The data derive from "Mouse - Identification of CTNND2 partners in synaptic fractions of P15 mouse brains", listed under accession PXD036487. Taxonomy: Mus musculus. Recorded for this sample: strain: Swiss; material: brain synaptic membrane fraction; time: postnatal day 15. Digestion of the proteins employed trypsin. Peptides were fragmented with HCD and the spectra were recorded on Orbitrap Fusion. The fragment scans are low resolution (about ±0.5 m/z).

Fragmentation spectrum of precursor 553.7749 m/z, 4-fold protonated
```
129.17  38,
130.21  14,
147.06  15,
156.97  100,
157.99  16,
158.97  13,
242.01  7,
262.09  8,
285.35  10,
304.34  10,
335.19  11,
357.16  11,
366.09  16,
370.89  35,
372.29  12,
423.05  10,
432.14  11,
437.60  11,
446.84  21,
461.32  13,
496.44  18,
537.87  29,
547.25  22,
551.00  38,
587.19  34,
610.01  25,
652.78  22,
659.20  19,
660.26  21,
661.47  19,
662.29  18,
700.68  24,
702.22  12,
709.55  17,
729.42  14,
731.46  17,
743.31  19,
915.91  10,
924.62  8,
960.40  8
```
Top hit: KTSDVETM[+15.9949]SSQSALALDERK [0.99]
Calculated monoisotopic mass: 2211.0689 Da | Mass error: +0.7 ppm | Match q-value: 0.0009 | Protein: Microtubule-associated protein 1B (Map1b, P14873) | Protein positions: 1472-1491 | Protein's organism: Mus musculus | Neutral mass: 2211.070 Da | Order not fixed by the main ion series: K1-M8, S9-L14, A15-L16, D17-R19
Peak annotations: 147.06 y1; 547.25 y4; 731.46 y6; 652.78 y12²⁺; 129.17 y1-H2O; 743.31 b7-H2O; 432.14 b4 or y3; 660.26 b6 or y5